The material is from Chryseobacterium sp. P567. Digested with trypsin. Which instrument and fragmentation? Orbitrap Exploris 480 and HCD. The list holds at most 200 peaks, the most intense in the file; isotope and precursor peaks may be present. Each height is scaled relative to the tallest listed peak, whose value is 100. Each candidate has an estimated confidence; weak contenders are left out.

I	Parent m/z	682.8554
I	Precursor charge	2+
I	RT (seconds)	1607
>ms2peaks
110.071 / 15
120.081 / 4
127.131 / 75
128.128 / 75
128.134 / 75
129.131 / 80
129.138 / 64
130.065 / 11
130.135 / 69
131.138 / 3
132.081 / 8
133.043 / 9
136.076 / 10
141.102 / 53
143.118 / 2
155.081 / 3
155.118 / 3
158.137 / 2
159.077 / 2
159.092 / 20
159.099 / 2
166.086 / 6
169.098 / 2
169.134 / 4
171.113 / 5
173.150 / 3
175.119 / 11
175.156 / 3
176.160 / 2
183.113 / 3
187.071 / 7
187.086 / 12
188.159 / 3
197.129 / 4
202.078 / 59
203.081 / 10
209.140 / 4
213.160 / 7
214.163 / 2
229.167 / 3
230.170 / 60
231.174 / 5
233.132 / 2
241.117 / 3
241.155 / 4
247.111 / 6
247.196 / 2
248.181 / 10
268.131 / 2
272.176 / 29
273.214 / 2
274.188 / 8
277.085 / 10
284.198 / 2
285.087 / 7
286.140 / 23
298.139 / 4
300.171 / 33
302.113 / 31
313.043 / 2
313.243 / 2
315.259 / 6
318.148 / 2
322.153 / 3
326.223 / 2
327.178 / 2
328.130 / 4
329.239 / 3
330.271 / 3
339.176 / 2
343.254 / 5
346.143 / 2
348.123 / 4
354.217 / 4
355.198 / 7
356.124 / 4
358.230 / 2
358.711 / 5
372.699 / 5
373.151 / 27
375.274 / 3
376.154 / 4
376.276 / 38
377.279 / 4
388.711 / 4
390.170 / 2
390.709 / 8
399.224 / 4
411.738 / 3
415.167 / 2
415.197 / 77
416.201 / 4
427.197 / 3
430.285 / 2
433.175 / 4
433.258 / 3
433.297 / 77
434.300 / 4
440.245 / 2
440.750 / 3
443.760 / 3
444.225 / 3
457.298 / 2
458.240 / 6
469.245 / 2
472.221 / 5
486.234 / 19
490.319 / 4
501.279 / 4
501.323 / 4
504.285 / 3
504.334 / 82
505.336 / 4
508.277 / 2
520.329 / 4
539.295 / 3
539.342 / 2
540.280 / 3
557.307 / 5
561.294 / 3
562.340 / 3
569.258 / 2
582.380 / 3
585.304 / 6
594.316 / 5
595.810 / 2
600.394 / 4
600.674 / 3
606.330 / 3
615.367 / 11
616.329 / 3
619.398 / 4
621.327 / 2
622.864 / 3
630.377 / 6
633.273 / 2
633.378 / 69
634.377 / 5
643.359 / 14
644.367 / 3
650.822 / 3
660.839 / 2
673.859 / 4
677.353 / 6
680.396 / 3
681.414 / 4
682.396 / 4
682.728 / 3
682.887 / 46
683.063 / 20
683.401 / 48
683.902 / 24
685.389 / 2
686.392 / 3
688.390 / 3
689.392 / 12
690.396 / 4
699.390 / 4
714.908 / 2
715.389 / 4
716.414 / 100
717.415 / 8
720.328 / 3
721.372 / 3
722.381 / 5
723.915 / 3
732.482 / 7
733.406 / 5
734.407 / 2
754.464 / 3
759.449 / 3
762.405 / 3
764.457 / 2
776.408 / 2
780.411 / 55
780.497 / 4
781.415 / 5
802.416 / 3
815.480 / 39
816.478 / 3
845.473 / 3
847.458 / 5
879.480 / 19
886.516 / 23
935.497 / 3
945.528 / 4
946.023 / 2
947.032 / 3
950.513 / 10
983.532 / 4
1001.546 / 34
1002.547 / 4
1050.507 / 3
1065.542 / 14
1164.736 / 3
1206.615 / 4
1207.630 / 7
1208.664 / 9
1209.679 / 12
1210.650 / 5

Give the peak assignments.
376.276  y1
433.297  y2
504.334  y3
633.378  y4
780.411  y5
390.709  y5^2
879.480  y6
440.245  y6^2
950.513  y7
1065.542  y8
300.171  b2
415.197  b3
486.234  b4
585.304  b5
615.367  y4-18
716.414  y5-64
762.405  y5-18
358.711  y5-64^2
815.480  y6-64
886.516  y7-64
1001.546  y8-64
272.176  a2
458.240  a4
557.307  a5
673.859  prec-18^2
286.140  DAV internal
318.148  AVM[Oxidation] internal
348.123  M[Oxidation]EA internal
373.151  WDA internal
376.154  VM[Oxidation]E internal
433.175  DAVM[Oxidation] internal
472.221  WDAV internal
159.092  W immonium
230.170  whole tag
127.131  reporter ion
128.128  reporter ion
128.134  reporter ion
129.131  reporter ion
129.138  reporter ion
130.135  reporter ion
131.138  reporter ion
231.174  whole tag 13C
377.279  y1 13C
416.201  b3 13C
434.300  y2 13C
505.336  y3 13C
634.377  y4 13C
717.415  y5-64 13C
781.415  y5 13C
816.478  y6-64 13C
1002.547  y8-64 13C

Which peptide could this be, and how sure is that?
LWDAVM[Oxidation]EAGK[TMT6plex], probability 99%

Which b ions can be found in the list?
b2, b3, b4 and b5.